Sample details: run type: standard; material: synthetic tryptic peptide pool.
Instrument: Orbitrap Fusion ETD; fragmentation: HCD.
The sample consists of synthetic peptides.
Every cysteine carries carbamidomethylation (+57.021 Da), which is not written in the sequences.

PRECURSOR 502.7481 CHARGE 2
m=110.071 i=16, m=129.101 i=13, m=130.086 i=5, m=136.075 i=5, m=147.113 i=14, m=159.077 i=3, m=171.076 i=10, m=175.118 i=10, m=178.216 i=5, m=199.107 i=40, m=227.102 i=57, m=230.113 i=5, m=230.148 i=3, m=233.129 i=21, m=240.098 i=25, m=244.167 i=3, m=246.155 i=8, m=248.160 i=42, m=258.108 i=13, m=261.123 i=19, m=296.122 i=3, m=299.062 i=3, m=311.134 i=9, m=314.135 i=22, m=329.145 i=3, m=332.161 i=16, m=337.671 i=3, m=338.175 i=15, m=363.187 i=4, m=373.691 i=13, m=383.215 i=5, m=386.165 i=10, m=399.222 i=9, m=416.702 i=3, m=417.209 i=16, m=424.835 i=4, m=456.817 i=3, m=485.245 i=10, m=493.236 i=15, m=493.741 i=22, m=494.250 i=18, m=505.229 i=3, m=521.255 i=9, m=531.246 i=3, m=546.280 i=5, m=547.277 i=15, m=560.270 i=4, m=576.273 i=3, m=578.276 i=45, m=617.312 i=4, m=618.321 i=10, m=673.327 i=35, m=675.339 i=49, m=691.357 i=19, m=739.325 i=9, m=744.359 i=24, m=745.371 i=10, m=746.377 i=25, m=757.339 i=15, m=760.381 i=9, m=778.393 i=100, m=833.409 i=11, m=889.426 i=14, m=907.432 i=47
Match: PESLGGTDTK
Estimated confidence: 99%
Mods: none | Formula: C41H69N11O18 | Mass error: -0.6 ppm | Intensity explained: 53% | Cleavages seen: 8 of 9 | Cleavage: one end was not made by the enzyme | Order not fixed by the main ion series: G6-T7
Marked peaks:
129.101,y1-H2O
130.086,y1-NH3
147.113,y1
159.077,internal GT
199.107,a2
227.102,b2
230.148,y2-H2O
248.160,y2
296.122,b3-H2O
314.135,b3
337.671,y7-NH3^2+
363.187,y3
493.741,prec-H2O^2+
494.250,prec-H2O^2+ isotope
521.255,y5
560.270,y6-H2O
578.276,y6
691.357,y7
739.325,b8-H2O
757.339,b8
760.381,y8-H2O
778.393,y8
889.426,y9-H2O
907.432,y9